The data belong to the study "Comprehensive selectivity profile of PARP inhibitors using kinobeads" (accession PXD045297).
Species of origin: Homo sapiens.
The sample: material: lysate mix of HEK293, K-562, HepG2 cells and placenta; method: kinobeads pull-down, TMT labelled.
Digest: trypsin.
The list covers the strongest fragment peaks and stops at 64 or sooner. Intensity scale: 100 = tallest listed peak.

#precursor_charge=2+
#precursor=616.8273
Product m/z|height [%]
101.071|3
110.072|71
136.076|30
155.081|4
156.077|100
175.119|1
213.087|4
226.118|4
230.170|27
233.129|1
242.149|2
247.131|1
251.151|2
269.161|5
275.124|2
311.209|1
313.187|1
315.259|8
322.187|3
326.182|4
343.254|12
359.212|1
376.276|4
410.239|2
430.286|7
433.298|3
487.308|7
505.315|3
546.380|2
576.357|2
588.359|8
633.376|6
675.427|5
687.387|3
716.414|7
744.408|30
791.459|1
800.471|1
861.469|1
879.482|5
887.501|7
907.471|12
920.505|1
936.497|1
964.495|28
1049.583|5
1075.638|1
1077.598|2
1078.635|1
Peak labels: 156.077 is y1, 110.072 is imm H, 744.408 is b5, 136.076 is imm Y, 964.495 is b7, 230.170 is whole tag, 343.254 is b1, 907.471 is b6, 315.259 is a1, 716.414 is a5, 487.308 is b3, 430.286 is b2, 879.482 is a6, 269.161 is y2, 326.182 is y3, 101.071 is imm Q, 251.151 is y2-H2O, 936.497 is a7
Peptide call: [+229.1629]-ISGEQYGIH (high)
Modified residues: a TMT 6/10/11-plex tag on the N-terminus
Formula: C52[13C]4H86N13[15N]O17
Matched intensity: 81%
Organism: Homo sapiens
Measured neutral mass: 1231.640 Da
Termini: one end was not made by the enzyme
Stretches of unproven order: E4-Q5